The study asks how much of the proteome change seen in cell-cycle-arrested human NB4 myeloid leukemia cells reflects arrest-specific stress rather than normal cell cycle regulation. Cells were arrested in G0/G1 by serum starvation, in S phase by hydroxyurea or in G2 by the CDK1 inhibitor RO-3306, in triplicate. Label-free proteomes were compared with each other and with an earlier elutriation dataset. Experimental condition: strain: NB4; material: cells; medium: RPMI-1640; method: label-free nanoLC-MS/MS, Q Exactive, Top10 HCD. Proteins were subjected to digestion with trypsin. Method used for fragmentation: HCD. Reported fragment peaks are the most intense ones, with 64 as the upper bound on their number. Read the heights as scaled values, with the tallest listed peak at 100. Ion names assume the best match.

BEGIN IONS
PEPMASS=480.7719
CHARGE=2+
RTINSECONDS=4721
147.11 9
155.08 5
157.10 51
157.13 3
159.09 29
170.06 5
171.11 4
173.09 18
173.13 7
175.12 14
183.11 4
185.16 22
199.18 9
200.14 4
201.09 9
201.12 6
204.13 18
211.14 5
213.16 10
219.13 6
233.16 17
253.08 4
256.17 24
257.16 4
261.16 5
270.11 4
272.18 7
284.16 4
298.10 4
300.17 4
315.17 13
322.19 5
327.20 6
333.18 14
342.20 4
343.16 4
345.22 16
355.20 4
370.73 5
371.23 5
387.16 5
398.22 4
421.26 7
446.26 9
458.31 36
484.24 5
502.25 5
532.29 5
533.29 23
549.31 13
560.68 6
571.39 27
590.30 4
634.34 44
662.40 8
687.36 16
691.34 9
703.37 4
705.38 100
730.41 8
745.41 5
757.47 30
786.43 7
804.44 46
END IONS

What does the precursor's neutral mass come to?
Taking the proton mass 1.00728 off the m/z and then multiplying by 2 gives 959.529 Da.

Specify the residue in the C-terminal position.
That is lysine (K).

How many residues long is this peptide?
Number of residues: 9.

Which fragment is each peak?
y1 +K (147.11), y2 +G (204.13), y3 +E (333.18), y4 +L (446.26), y5 +S (533.29), y6 +T (634.34), y7 +A (705.38), y8 +V (804.44), b1 +(+43.01)-L (157.10), b2 +V (256.17), b3 +A (327.20), y3-H2O (315.17), y7-H2O (687.36), AT-H2O internal (155.08), VA internal (171.11), AT internal (173.09), SL-CO internal (173.13), SL-H2O internal (183.11), SL internal (201.12)

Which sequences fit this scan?
(+43.01)-LVATSLEGK
Conf.: firm, 99%